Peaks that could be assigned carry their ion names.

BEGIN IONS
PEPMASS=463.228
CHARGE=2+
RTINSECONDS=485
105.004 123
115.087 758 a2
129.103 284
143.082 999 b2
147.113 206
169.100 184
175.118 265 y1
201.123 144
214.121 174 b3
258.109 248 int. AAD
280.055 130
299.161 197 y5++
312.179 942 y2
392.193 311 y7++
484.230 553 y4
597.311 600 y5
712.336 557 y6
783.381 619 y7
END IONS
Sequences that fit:
1. AAADLGDHR	99%
Modifications: none
Elemental formula: C37H60N14O14
Calculated mass: 924.4413 Da
Bond coverage: 6 of 8
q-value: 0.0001
Source protein: Tetratricopeptide repeat protein (GFC01_03675, A0A6N7IN12)
Position in protein: 128-136
Precursor neutral mass: 924.441 Da
Stretches of unproven order: G6-D7

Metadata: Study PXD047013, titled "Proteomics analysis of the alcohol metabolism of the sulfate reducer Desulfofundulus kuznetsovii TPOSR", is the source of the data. Sample from Desulfofundulus sp. TPOSR. Digestion of the proteins employed trypsin. Spectra were recorded on Orbitrap Exploris 480 using HCD fragmentation.